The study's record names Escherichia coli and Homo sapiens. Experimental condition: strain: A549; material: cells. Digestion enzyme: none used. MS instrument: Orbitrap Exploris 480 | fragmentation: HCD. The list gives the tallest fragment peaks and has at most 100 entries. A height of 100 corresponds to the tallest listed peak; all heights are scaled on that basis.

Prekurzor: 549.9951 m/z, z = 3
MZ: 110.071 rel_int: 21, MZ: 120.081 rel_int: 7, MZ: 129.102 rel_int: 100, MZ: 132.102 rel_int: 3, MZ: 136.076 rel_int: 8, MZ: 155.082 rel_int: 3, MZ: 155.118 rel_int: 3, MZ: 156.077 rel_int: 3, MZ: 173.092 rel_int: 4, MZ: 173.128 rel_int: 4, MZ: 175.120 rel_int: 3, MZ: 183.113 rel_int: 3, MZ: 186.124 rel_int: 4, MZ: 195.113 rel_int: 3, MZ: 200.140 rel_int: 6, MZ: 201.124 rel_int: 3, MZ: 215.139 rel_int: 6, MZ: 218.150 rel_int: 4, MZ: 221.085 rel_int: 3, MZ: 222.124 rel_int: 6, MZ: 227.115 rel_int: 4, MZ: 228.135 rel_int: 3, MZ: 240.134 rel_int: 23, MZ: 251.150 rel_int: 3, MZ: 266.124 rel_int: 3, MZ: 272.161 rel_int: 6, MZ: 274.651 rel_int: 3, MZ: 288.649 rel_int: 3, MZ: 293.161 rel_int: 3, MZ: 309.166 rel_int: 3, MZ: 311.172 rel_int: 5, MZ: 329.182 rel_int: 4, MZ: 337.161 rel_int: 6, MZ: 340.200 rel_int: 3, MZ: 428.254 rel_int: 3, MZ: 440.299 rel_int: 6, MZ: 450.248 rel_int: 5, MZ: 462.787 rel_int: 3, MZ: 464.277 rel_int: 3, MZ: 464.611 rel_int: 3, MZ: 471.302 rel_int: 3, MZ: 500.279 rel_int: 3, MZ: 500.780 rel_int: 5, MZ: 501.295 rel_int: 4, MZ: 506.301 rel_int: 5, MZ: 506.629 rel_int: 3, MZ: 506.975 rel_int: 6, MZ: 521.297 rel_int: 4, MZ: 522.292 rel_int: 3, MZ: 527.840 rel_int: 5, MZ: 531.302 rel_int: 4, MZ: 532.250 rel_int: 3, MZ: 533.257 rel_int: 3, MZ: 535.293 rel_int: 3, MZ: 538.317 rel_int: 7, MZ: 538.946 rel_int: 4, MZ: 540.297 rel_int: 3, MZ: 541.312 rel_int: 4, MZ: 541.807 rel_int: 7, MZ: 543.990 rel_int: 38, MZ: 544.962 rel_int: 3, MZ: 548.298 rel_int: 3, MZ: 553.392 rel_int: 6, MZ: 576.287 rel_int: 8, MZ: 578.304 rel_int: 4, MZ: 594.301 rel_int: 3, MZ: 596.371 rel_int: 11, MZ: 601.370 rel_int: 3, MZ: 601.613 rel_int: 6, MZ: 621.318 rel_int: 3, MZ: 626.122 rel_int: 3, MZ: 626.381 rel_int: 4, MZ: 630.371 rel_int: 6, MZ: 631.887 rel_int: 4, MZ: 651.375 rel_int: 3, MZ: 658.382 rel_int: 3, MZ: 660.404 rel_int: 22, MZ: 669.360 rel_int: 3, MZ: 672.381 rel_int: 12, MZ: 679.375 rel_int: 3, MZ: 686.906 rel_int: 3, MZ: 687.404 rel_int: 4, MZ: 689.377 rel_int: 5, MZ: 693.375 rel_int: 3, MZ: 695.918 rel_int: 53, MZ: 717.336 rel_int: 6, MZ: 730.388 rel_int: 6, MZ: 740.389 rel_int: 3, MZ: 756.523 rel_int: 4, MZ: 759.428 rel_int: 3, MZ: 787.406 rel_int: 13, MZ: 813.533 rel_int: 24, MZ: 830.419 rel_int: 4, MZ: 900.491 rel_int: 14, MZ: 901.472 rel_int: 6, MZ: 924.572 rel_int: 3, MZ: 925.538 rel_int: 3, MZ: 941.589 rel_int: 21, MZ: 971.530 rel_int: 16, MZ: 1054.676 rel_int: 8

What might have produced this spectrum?
1. EKAGAHLQGGAKRVII - 0.99

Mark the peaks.
132.102  y1
813.533  y8
941.589  y9
471.302  y9^2
1054.676  y10
527.840  y10^2
596.371  y11^2
631.887  y12^2
660.404  y13^2
695.918  y14^2
329.182  b3
594.301  b6
924.572  y9-NH3
462.787  y9-NH3^2
687.404  y14-NH3^2
240.134  b2-H2O
311.172  b3-H2O
576.287  b6-H2O
288.649  b6-H2O^2
689.377  b7-H2O
543.990  p-H2O^3
266.124  internal GAH
337.161  internal AGAH
450.248  internal AHLQ
110.071  imm(H)

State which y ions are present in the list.
y1, y8, y9, y10, y11, y12, y13 and y14.

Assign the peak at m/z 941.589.
The peak at m/z 941.589 is y9: the last 9 residues (QGGAKRVII), charge 1+.